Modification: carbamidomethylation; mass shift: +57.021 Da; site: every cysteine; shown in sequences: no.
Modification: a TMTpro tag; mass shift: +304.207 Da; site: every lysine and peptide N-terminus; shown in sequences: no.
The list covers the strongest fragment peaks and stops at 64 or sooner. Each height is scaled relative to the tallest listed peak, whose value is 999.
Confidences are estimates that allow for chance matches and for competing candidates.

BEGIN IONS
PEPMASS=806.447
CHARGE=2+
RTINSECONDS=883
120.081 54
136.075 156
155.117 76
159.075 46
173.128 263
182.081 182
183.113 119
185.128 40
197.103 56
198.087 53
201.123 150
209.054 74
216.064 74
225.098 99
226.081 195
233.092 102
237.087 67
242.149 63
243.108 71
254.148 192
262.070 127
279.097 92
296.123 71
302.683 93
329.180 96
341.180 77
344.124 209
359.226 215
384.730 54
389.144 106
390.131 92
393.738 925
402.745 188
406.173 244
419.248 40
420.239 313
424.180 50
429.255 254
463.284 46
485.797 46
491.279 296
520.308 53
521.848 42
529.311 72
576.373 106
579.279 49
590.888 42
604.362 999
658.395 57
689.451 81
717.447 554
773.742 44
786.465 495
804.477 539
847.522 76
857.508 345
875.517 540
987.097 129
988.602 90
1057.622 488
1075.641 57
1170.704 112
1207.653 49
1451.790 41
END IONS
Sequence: DALLSALSIQNY - almost certain, 99%
Modifications: only the fixed ones
Chemical formula: C66[13C]7H119N15[15N]2O23
Calculated mass: 1610.8840 Da
Matched intensity: 63%
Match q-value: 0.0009
Stretches of unproven order: none
Assignments: imm. Y (136.075); int SA (159.075); int LS-CO (173.128); y1 (182.081); int LS-H2O (183.113); int AL (185.128); int LS (201.123); int IQ (242.149); int QN (243.108); y2-NH3 (279.097); y2 (296.123); int SIQ (329.180); y3-H2O (406.173); b1 (420.239); y3 (424.180); a2 (463.284); b2 (491.279); a3 (576.373); b3 (604.362); a4 (689.451); b4 (717.447); b5-H2O (786.465); b5 (804.477); a6 (847.522); b6-H2O (857.508); b6 (875.517); b7 (988.602); b8-H2O (1057.622); b8 (1075.641); b9-H2O (1170.704)

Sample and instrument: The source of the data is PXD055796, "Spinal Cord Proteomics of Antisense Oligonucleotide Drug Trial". The sample derives from Homo sapiens. Experimental condition: run type: fraction series; material: spinal cord tissue; extract: high-pH reversed-phase peptide fraction; fraction: 06. Proteolysis: trypsin. Run on Orbitrap Astral, fragmented with HCD.